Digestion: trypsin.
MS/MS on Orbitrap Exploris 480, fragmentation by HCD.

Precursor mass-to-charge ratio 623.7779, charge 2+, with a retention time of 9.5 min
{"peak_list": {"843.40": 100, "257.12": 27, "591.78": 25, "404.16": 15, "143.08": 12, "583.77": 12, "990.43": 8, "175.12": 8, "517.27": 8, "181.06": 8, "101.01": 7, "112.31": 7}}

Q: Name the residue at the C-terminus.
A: Arginine (R).

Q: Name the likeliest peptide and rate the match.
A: AANM[Oxidation]PNDNIDR
Probability correct: 0.99

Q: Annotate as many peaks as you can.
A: y1 at 175.12, y4 at 517.27, y7 at 843.40, y8 at 990.43, b2 at 143.08, b3 at 257.12, b4 at 404.16, precursor-CH4SO^2+ at 591.78

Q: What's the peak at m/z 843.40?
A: mz=843.40; ion=y7; description=the last 7 residues (PNDNIDR), charge 1+

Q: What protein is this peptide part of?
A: Probable transcriptional regulatory protein CPZ25_005515 (CPZ25_005515, A0A4P9C5Z1), residues 58 to 68.

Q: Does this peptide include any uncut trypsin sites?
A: None present.

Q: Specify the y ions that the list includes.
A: y1, y4, y7 and y8.